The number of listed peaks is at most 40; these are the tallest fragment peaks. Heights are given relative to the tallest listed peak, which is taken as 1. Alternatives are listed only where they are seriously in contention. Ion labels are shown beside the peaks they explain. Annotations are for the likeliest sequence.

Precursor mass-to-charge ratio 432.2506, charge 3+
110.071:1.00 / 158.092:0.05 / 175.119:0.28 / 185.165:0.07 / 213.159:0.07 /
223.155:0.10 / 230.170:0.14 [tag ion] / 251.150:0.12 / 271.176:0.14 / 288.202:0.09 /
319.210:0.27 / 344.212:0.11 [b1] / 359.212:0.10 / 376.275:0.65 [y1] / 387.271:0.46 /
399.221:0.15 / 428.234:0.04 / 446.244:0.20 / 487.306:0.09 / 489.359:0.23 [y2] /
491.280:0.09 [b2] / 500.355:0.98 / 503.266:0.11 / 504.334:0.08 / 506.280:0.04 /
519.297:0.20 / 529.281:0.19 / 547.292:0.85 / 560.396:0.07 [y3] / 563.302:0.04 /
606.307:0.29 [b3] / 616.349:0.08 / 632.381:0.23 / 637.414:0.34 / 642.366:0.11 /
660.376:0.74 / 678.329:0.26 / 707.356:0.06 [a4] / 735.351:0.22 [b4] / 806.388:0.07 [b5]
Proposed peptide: (tmt)-NFDEAIK(tmt)
Certainty: almost certain, 99%
Monoisotopic mass: 1293.7334 Da
Mass error: -2.7 ppm
Matched intensity: 20%

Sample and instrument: Species sampled: Thermochaetoides thermophila. Sample conditions: strain: CGMCC 3.17990; material: mycelium; medium: CCM medium; time: 3 days growth; temperature: 30, 50 and 55 °C mixed in one TMT set; fraction: 13. Enzymatic digestion was performed using trypsin. Instrument: Q Exactive Plus; fragmentation: HCD.